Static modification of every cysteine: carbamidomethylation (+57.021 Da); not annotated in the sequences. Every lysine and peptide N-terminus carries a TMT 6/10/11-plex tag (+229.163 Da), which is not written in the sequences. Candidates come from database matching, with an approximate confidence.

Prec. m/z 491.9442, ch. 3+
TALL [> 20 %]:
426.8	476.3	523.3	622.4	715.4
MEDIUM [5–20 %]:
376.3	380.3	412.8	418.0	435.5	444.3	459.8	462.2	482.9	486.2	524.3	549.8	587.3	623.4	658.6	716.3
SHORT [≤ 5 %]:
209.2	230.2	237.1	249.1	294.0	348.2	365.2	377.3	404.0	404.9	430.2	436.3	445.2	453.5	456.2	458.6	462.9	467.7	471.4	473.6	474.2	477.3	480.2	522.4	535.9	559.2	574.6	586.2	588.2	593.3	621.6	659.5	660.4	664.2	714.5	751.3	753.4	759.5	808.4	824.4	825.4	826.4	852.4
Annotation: 376.3 -> y1, 523.3 -> y2, 622.4 -> y3, 759.5 -> y4, 380.3 -> y4++, 444.3 -> y5++, 587.3 -> b3, 715.4 -> b4, 852.4 -> b5, 426.8 -> b5++, 476.3 -> b6++, 549.8 -> b7++, 486.2 -> precursor-H2O+++, 377.3 -> y1 isotope, 524.3 -> y2 isotope, 588.2 -> b3 isotope, 623.4 -> y3 isotope, 716.3 -> b4 isotope
Candidates:
- NNEQHVFK (confident)
PTMs: only the fixed ones | Formula: C60[13C]8H106N16[15N]2O18 | Precursor mass error: -2.3 ppm | Matched intensity: 74% | Bond coverage: 5 of 7 | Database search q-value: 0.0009 | Neutral mass: 1472.811 Da | Stretches of unproven order: N1-E3

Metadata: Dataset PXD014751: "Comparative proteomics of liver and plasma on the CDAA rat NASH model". The sample comes from Rattus norvegicus. Sample conditions: strain: Han Wistar (RjHan:WI); time: 12 weeks on diet; diet: CDAA and CSAA animals mixed in one TMT plex. The digest was prepared with trypsin. The mass spectrometer used was Orbitrap Fusion Lumos, with CID as the fragmentation method. Fragment m/z values are accurate only to about 0.5.